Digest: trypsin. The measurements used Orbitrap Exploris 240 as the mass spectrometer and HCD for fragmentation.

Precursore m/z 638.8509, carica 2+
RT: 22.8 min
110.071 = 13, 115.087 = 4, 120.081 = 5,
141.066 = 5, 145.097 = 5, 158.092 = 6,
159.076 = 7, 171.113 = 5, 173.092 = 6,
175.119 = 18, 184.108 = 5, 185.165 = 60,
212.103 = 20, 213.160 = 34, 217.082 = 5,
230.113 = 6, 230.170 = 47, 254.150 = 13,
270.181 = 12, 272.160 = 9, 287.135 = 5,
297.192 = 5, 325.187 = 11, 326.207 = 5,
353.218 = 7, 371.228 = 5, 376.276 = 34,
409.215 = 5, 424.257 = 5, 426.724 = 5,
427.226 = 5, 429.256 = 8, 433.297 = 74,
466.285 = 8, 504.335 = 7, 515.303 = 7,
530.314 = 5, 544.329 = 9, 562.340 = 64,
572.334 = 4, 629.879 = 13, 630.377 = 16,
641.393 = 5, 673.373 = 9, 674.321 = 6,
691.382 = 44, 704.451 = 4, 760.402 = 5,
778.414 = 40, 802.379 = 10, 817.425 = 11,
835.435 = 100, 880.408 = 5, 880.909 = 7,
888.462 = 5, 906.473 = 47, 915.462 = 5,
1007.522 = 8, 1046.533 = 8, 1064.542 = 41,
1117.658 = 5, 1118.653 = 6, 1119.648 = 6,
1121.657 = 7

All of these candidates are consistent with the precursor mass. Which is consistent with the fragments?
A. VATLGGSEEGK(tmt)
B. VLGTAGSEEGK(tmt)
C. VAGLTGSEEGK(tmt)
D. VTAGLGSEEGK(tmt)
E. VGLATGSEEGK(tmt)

VLGTAGSEEGK(tmt), labeled B. Matched b and y ions: 8 for A, 12 for B, 7 for C, 7 for D and 8 for E.

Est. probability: 0.99
What each peak is: 141.066 internal GT-H2O, 145.097 internal TA-CO, 159.076 internal GT, 171.113 internal LG, 173.092 internal TA, 185.165 a2, 212.103 internal GTA-H2O, 213.160 b2, 217.082 internal SE, 230.113 internal GTA, 230.170 tag ion, 254.150 internal LGT-H2O, 270.181 b3, 272.160 internal LGT, 287.135 internal GTAG, 353.218 b4-H2O, 371.228 b4, 376.276 y1, 409.215 y6-H2O++, 424.257 b5-H2O, 433.297 y2, 544.329 y3-H2O, 562.340 y3, 673.373 y4-H2O, 691.382 y4, 760.402 y5-H2O, 778.414 y5, 817.425 y6-H2O, 835.435 y6, 888.462 y7-H2O, 906.473 y7, 1007.522 y8, 1046.533 y9-H2O, 1064.542 y9